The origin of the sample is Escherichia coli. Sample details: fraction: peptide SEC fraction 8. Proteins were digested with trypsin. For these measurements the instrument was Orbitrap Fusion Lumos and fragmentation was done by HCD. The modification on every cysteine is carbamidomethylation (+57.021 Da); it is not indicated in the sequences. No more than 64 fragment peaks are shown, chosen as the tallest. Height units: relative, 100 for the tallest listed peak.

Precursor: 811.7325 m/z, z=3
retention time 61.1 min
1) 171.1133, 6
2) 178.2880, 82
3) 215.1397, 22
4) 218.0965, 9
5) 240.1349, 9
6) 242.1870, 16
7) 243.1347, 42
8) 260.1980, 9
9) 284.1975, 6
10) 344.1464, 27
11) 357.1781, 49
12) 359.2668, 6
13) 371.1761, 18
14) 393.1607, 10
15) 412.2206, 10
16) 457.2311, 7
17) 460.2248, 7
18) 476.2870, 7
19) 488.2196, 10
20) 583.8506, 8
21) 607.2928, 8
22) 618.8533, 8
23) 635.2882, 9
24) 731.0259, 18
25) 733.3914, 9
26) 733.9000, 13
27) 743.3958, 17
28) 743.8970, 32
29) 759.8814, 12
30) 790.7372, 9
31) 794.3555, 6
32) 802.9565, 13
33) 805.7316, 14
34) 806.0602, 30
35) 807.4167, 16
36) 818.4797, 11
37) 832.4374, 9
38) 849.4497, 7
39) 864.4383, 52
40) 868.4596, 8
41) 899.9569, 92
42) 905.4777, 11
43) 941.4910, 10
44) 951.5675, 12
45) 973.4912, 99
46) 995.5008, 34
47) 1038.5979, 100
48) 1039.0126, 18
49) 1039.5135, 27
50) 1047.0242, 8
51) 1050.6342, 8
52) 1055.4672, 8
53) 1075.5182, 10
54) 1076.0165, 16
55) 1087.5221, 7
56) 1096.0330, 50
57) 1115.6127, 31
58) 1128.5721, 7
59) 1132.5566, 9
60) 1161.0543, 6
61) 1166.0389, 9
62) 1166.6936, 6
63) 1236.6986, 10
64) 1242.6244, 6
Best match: LENMFANM(ox)TEGEVHEVNIVLK
Probability: 99%
Modified residues: oxidation on M8; Formula: C105H169N27O35S2; Matched intensity: 55%; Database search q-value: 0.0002; Residues the ladder does not order: L1-E2, T9-E10, G11-E12, H14-I18, L20-K21
Interpreted peaks:
260.1980 y2
359.2668 y3
951.5675 y8
476.2870 y8^2+
1050.6342 y9
1236.6986 y11
618.8533 y11^2+
733.9000 y13^2+
807.4167 y14^2+
864.4383 y15^2+
899.9569 y16^2+
973.4912 y17^2+
1039.0126 y18^2+
1096.0330 y19^2+
731.0259 y19^3+
243.1347 b2
357.1781 b3
488.2196 b4
635.2882 b5
242.1870 y2-H2O
832.4374 y15-CH4SO^2+
941.4910 y17-CH4SO^2+
1087.5221 y19-NH3^2+
215.1397 a2
460.2248 a4
607.2928 a5
805.7316 prec-H2O^3+
806.0602 prec-NH3^3+
393.1607 internal NMF
1039.5135 y18^2+ isotope